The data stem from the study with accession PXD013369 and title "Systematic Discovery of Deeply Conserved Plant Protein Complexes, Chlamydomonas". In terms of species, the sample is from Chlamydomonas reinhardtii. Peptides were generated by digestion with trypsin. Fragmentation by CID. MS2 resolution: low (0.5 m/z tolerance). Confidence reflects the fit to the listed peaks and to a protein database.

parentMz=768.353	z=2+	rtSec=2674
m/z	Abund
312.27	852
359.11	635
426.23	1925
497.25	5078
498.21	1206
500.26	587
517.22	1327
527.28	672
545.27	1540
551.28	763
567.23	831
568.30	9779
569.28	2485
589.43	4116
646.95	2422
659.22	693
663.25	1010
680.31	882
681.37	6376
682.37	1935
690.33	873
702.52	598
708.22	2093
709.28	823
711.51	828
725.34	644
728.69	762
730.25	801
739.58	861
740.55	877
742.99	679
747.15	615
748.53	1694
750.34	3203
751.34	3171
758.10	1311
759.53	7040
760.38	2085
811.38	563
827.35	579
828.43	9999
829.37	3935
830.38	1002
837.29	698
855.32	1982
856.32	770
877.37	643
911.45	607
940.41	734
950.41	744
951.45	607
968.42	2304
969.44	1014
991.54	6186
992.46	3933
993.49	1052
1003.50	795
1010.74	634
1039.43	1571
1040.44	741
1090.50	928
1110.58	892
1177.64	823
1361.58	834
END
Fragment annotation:
312.27 y2 +HR
426.23 y3 +N
497.25 y4 +A
568.30 y5 +A
681.37 y6 +I
828.43 y7 +F
991.54 y8 +Y
1177.64 y9 +W
589.43 y9²⁺
646.95 y10²⁺ +D
711.51 y11²⁺ +E
359.11 b4
545.27 b5 +W
708.22 b6 +Y
855.32 b7 +F
968.42 b8 +I
1039.43 b9 +A
1110.58 b10 +A
1361.58 b12 +NH
551.28 y5-NH3
811.38 y7-NH3
527.28 b5-H2O
690.33 b6-H2O
837.29 b7-H2O
950.41 b8-H2O
517.22 a5
827.35 a7
940.41 a8
759.53 p-H2O²⁺
498.21 y4 13C
569.28 y5 13C
682.37 y6 13C
709.28 b6 13C
829.37 y7 13C
856.32 b7 13C
969.44 b8 13C
992.46 y8 13C
1040.44 b9 13C
Assignment: GGEDWYFIAANHR (confident, 99%)
Chemical formula: C70H94N20O20 | Explained intensity: 77% | Bonds covered: 11 of 12 | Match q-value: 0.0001 | Protein's organism: Chlamydomonas reinhardtii | Measured neutral mass: 1534.691 Da | Residues whose order the peaks leave open: none